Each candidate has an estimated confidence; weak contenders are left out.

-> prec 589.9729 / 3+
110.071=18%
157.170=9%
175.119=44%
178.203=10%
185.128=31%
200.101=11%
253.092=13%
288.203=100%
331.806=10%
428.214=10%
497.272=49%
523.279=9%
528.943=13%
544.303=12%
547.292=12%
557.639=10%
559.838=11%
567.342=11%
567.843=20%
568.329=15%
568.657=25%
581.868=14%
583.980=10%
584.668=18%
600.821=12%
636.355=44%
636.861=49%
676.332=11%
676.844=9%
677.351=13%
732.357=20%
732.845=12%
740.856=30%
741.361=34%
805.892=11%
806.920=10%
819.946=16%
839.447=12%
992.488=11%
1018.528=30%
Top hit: EEK[Dimethyl]YEK[Dimethyl]EVHHDIR (25%)
Labelled peaks:
- H immonium, 110.071
- y1, 175.119
- y2, 288.203
- parent-H2O^3, 583.980
- y5, 677.351
- b11-NH3^2, 732.357
- b11^2, 740.856
- b11^2 13C, 741.361
- y12^2, 819.946
- b7, 992.488

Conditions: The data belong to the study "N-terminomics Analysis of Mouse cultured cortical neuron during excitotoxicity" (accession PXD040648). The sample material stems from Mus musculus. Recorded for this sample: strain: C57BL/6; material: primary cortical neurons (embryonic, 7 days in vitro); medium: neurobasal medium with B27; extract: N-terminal peptide enrichment (TAILS); fraction: fraction 2. The proteins underwent trypsin digestion. MS instrument: LTQ Orbitrap | fragmentation: HCD.